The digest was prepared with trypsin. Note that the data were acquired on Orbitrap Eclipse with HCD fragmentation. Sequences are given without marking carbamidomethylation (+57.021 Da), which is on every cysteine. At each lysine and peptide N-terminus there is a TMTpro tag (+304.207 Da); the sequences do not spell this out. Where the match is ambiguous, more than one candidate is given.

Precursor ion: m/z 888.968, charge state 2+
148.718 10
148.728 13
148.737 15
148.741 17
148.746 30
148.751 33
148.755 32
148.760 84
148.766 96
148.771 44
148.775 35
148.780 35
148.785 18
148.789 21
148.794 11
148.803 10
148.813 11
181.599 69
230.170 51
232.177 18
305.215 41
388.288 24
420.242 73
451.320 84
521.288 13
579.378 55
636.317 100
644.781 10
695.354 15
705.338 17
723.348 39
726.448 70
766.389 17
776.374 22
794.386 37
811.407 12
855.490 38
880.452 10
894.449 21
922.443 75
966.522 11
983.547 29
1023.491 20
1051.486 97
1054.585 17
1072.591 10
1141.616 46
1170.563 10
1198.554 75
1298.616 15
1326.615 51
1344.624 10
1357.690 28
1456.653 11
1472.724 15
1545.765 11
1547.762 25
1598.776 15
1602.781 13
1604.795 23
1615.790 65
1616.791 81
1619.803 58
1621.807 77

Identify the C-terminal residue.
Lysine, i.e. K.

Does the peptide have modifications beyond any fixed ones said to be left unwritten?
The answer is no.

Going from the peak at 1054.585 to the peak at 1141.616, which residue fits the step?
Peak-to-peak difference 87.031; matches serine (S), residue mass 87.032.

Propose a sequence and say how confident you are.
DTDSAQEFQK (confidence 99%)

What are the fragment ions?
{"y1 +K": 451.320, "y2 +Q": 579.378, "y3 +F": 726.448, "y4 +E": 855.490, "y5 +Q": 983.547, "y6 +A": 1054.585, "y7 +S": 1141.616, "y9 +TD": 1357.690, "b1 +D": 420.242, "b2 +T": 521.288, "b3 +D": 636.317, "b4 +S": 723.348, "b5 +A": 794.386, "b6 +Q": 922.443, "b7 +E": 1051.486, "b8 +F": 1198.554, "b9 +Q": 1326.615, "y5-17": 966.522, "b4-18": 705.338, "b5-18": 776.374, "a4": 695.354, "a5": 766.389, "a6": 894.449, "a7": 1023.491, "a8": 1170.563, "a9": 1298.616, "p-17^2": 880.452, "cleaved tag": 305.215}

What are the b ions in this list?
b1, b2, b3, b4, b5, b6, b7, b8 and b9.

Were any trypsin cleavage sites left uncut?
None present.

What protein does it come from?
Pyridine nucleotide-disulfide oxidoreductase domain-containing protein 1 (Pyroxd1, Q3TMV7), residues 130 to 139.

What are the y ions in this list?
y1, y2, y3, y4, y5, y6, y7 and y9.